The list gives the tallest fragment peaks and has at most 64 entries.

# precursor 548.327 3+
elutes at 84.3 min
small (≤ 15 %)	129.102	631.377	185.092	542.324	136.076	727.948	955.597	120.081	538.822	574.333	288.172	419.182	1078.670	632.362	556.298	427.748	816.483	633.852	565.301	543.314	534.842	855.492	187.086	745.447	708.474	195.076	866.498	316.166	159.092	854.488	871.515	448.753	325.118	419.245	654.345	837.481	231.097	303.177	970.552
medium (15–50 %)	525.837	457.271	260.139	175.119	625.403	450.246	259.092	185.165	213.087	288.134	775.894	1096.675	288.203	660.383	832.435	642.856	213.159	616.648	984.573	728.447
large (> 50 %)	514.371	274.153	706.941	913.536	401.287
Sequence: (+42.01)-STELLIRKLPFQR
Confidence: fairly confident
Mods: acetylation on the N-terminus
Share of listed intensity explained: 29%
Bonds covered: 7 of 12
Measured neutral mass: 1641.959 Da
Order not fixed by the main ion series: S1-T2, E3-R7
Assigned peaks: {"y4(2+)": 274.153, "y11(2+)": 706.941, "y1": 175.119, "y3": 450.246, "b2-18": 213.087, "b9": 1096.675, "y5": 660.383, "parent-18(3+)": 542.324, "F immonium": 120.081, "b9-18": 1078.670, "b7": 855.492, "b7-18(2+)": 419.245, "b7-18": 837.481, "b2": 231.097, "y2": 303.177}

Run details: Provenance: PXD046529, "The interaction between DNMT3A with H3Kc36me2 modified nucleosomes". The sample was taken from Homo sapiens. Recorded for this sample: material: recombinant DNMT3A1 (1-427) in complex with H3Kc36me2 nucleosomes; treatment: EDC/sulfo-NHS cross-linking; extract: gel bands above DNMT3A1 1-427, tryptic digest. The proteins underwent trypsin digestion. Instrument | Orbitrap Fusion Lumos.